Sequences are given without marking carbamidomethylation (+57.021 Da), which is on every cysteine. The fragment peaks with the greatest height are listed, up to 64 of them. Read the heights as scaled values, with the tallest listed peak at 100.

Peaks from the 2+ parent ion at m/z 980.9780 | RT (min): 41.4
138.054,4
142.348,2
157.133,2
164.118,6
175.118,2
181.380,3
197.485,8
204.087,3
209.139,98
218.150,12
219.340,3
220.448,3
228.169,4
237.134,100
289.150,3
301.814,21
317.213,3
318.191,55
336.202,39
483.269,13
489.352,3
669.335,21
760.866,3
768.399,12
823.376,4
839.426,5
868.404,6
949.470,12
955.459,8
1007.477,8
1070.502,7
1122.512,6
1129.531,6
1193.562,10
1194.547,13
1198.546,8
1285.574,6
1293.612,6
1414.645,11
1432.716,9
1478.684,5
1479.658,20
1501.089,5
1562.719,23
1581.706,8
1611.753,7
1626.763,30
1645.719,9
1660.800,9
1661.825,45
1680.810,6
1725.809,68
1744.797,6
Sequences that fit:
1) HVVFGEVADDQSM(ox)NVVKA, firm
PTMs: oxidation on M13
Chemical formula: C84H133N23O29S
Matched intensity: 58%
Backbone bonds with an ion: 9 of 17
Protein match: Peptidyl-prolyl cis-trans isomerase (SMACR_01404, A0A8S8ZUD7)
Residues: 181-198
Specificity: one end was not made by the enzyme
Residues the ladder does not order: H1-V2, G5-E6, D10-V15, K17-A18
Fragment annotation: 209.139 (a2); 218.150 (y2); 228.169 (int(VK)); 237.134 (b2); 317.213 (y3); 318.191 (b3-H2O); 336.202 (b3); 483.269 (b4); 669.335 (b6); 768.399 (b7); 839.426 (b8); 1007.477 (y9); 1122.512 (y10); 1193.562 (y11); 1478.684 (y14); 1725.809 (b16-H2O)

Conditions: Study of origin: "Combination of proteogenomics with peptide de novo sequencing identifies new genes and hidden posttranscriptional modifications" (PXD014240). Sampled organism(s): Sordaria macrospora. Sample conditions: strain: R19027 (wild type); genotype: wild type; genome: PRJNA391581; material: mycelium; time: 7 days; medium: BMM liquid medium; method: trypsin digestion, pH 8. The peptides result from digestion with trypsin.